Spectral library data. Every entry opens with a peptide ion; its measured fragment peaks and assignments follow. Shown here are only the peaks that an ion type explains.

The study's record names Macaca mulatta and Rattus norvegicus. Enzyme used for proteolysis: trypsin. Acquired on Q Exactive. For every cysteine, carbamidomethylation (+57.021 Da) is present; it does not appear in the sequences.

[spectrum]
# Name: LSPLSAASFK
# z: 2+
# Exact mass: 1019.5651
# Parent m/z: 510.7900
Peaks
84.081 <30> K-NH3 immonium, 86.097 <100> L/I immonium, 120.081 <21> F immonium, 129.102 <49> y1-H2O, 130.086 <15> y1-NH3, 143.082 <7> internal AA, 147.113 <25> y1, 173.128 <28> a2
183.149 <36> internal PL-CO, 201.123 <14> b2, 211.143 <14> internal PL, 294.180 <9> y2, 298.176 <8> b3, 410.731 <31> y8++, 610.317 <45> y6, 723.401 <22> y7
820.459 <16> y8
Assignment confidence: 0.99

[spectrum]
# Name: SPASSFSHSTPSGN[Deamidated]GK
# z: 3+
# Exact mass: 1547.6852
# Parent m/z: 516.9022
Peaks
110.071 <55> H immonium, 120.081 <92> F immonium, 129.102 <93> y1-H2O, 130.086 <29> y1-NH3, 141.102 <30> internal PA-CO, 147.112 <46> y1, 157.097 <100> a2, 169.097 <25> internal PA
185.092 <69> b2, 204.134 <83> y2, 225.098 <14> internal SH, 238.118 <19> b3-H2O, 256.129 <33> b3, 357.139 <20> internal PSGN[Deamidated], 463.212 <15> y5, 487.892 <15> y15+++
560.265 <86> y6, 647.286 <39> y13++, 661.313 <29> y7, 673.801 <16> y14-H2O++, 682.805 <43> y14++, 748.345 <56> y8, 885.402 <18> y9, 972.437 <16> y10
Assignment confidence: 0.98